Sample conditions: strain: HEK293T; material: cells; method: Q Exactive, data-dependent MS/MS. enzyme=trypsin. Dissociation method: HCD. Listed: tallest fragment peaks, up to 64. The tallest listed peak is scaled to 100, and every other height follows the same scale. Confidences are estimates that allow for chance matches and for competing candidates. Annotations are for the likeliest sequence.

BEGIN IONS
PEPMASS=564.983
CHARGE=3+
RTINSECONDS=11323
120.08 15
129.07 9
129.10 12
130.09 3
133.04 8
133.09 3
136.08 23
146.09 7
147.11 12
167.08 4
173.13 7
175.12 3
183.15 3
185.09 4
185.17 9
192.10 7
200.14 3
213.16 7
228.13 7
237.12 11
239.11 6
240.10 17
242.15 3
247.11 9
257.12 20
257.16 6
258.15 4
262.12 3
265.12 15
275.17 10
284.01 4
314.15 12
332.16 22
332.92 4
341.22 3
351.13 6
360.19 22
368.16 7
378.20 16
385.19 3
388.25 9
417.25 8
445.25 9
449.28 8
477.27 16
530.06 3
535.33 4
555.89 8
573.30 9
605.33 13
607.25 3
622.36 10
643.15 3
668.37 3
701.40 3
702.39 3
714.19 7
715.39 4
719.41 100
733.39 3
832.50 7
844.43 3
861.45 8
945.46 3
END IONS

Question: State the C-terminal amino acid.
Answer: The residue is lysine (K).

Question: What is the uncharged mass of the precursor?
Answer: 1691.927 Da, the result of (m/z minus 1.00728) times 3.

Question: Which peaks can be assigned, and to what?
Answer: y(1) (147.11), y(2) (275.17), y(3) (388.25), y(4) (535.33), y(5) (622.36), y(6) (719.41), y(7) (832.50), b(2) (265.12), b(3) (378.20), b(4) (477.27), b(5) (605.33), b(6) (733.39), b(7) (861.45), y(1)-H2O (129.10), y(1)-NH3 (130.09), y(2)-H2O (257.16), y(2)-NH3 (258.15), y(6)-H2O (701.40), y(6)-NH3 (702.39), b(2)-H2O (247.11), b(3)-H2O (360.19), b(7)-NH3 (844.43), a(2) (237.12), a(4) (449.28), int. PS-H2O (167.08), int. PS (185.09), int. IV-CO (185.17), int. VQ-CO (200.14), int. IV (213.16), int. VQ (228.13), int. QI (242.15), int. QQ (257.12), int. PSF-H2O (314.15), int. PSF (332.16), int. IVQ (341.22), int. QQQ (385.19), int. IPSF (445.25), int. PSFLQ (573.30), imm F (120.08), imm Y (136.08)

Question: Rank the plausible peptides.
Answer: YTIVQQQIPSFLQK (prob. 99%)

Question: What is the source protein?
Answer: Gamma-tubulin complex component 2 (TUBGCP2, Q9BSJ2), residues 432 to 445.

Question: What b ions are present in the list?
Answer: b2, b3, b4, b5, b6 and b7.

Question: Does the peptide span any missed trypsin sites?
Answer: No missed cleavages.

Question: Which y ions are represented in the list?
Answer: y1, y2, y3, y4, y5, y6 and y7.